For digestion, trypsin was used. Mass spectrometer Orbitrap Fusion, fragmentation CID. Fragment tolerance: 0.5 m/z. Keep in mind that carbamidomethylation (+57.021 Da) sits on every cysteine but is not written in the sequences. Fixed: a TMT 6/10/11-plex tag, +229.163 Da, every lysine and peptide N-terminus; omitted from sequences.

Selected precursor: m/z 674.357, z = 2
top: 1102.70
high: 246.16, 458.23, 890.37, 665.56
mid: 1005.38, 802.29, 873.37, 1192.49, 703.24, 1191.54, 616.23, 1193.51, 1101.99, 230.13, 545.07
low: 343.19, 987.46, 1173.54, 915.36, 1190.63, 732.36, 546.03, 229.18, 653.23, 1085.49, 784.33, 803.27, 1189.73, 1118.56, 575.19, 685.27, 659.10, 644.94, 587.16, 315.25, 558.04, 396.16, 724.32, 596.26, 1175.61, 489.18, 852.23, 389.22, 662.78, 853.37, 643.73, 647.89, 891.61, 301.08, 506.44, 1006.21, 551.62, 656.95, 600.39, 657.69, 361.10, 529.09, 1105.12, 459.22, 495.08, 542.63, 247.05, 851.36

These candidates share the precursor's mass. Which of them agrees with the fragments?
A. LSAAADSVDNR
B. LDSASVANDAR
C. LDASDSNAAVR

B, i.e. LDSASVANDAR. b and y ions matched: 5 for A, 17 for B and 8 for C.

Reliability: 0.99
Assignments: 1102.70 [b9+], 246.16 [y2+], 458.23 [b2+], 890.37 [y9+], 665.56 [precursor-H2O++], 1005.38 [y10+], 802.29 [b6+], 873.37 [b7+], 703.24 [b5+], 616.23 [b4+], 545.07 [b3+], 1173.54 [b10+], 732.36 [y7+], 229.18 [y2-NH3+], 1085.49 [b9-NH3+], 784.33 [b6-H2O+], 685.27 [b5-H2O+], 315.25 [a1+], 1006.21 [y10+ iso1], 459.22 [b2+ iso1]